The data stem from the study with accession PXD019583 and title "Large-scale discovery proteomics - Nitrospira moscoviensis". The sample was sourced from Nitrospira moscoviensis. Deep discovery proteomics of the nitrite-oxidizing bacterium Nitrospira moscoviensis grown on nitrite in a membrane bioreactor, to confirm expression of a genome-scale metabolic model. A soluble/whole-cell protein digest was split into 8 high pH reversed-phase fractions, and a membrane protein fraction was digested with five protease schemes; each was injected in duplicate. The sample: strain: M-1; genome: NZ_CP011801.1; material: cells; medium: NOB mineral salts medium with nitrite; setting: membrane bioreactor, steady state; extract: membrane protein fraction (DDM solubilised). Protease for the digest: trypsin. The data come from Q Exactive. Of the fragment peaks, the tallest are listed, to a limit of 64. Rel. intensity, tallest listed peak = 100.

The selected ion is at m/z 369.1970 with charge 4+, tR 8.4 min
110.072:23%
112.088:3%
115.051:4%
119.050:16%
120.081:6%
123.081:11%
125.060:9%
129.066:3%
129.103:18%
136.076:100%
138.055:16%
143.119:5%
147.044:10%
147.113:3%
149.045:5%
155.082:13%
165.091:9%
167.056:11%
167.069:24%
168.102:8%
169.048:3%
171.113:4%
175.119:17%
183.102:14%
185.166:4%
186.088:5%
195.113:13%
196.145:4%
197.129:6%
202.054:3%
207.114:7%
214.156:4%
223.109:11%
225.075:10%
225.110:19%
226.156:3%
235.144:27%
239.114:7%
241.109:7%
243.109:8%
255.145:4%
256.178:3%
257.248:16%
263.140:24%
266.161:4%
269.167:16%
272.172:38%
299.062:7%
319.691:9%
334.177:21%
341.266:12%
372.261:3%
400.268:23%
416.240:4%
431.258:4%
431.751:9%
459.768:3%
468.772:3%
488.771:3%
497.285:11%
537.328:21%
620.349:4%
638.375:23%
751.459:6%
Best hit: YVAM[+15.9949]GGQITHKPR, probability 0.99
Precursor mass error: +2.1 ppm
Intensity explained: 58%
Cleavages seen: 10 of 12
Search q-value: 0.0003
Protein match: Putative Nitrite oxidoreductase, cytochrome c containing membrane subunit (NITMOv2_3640, A0A0K2GHE3)
Observed mass: 1472.759 Da
Matched peaks:
110.072 → imm H
112.088 → imm R-NH3
115.051 → int GG
136.076 → imm Y
143.119 → int VA-CO
171.113 → int VA
175.119 → y1
186.088 → int GQ
226.156 → int KP
235.144 → a2
239.114 → int TH
243.109 → int GGQ
255.145 → y2-NH3
263.140 → b2
266.161 → int HK
269.167 → y4++
272.172 → y2
319.691 → y5++
334.177 → b3
400.268 → y3
431.258 → y7-H2O++
431.751 → y7-NH3++
459.768 → y8-H2O++
468.772 → y8++
488.771 → y9-NH3++
497.285 → y9++
537.328 → y4
638.375 → y5
751.459 → y6